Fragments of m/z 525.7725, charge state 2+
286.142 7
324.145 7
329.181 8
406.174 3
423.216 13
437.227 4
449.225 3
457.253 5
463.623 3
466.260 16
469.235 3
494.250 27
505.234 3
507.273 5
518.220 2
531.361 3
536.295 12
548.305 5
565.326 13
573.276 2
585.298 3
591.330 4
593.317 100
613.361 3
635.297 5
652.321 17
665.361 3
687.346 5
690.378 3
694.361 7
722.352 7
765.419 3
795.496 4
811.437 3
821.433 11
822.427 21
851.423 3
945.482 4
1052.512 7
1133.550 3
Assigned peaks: y(3) at 329.181, y(5) at 652.321, y(6) at 765.419, y(7) at 822.427, b(3) at 286.142, b(5) at 585.298, b(6) at 722.352, b(7) at 821.433, y(5)-NH3 at 635.297, int. WHV at 423.216, int. IWH at 437.227, int. GIWH at 494.250, int. IWHV at 536.295
Peptide: DLGIWHVPN - near certain, 99%
Elemental formula: C49H71N13O13 | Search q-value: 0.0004 | Termini: one end was not made by the enzyme | Order not fixed by the main ion series: D1-L2, P8-N9

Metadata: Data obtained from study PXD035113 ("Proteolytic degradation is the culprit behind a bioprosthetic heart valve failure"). Taxon: Homo sapiens. The proteins were cleaved with trypsin. What were the spectra measured on? maXis.